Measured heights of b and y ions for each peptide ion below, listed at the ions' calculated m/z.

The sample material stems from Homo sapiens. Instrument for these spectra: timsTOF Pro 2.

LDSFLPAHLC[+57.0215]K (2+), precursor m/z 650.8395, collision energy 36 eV
[316.150:100] [b3];
[557.286:57] [y4];
[725.376:40] [y6];
[838.460:78] [y7];
[881.452:78] [b8];
[985.529:61] [y8];
[1187.588:23] [y10]

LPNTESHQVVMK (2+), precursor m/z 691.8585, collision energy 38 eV
[278.153:100] [y2];
[555.277:89] [b5];
[604.349:88] [y5];
[741.408:75] [y6];
[828.440:60] [y7];
[957.482:18] [y8];
[1006.495:87] [b9];
[1058.530:94] [y9];
[1172.573:82] [y10];
[1236.604:26] [b11]

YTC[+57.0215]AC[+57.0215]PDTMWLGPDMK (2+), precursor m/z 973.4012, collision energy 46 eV
[278.153:53] [y2];
[393.180:29] [y3];
[425.149:60] [b3];
[490.233:38] [y4];
[496.186:99] [b4];
[547.254:100] [y5];
[656.217:36] [b5];
[660.339:51] [y6];
[846.418:44] [y7];
[969.344:37] [b8];
[977.458:36] [y8];
[1078.506:37] [y9];
[1100.385:14] [b9];
[1193.533:13] [y10];
[1290.586:21] [y11];
[1399.548:25] [b11];
[1450.616:42] [y12]

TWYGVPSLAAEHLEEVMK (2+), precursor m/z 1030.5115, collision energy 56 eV
[278.153:70] [y2];
[288.134:100] [b2];
[451.198:80] [b3];
[506.264:21] [y4];
[508.219:53] [b4];
[607.287:43] [b5];
[635.307:62] [y5];
[975.493:73] [b9];
[1014.492:7] [y8];
[1085.530:47] [y9];
[1156.567:58] [y10];
[1356.683:44] [y12];
[1453.736:52] [y13]

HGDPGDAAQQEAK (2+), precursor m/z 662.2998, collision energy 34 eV
[310.115:77] [b3];
[475.251:20] [y4];
[650.253:55] [b7];
[721.290:45] [b8];
[745.384:76] [y7];
[849.349:73] [b9];
[860.411:78] [y8];
[977.407:74] [b10];
[1014.485:73] [y10];
[1106.450:76] [b11];
[1129.512:66] [y11];
[1186.533:100] [y12]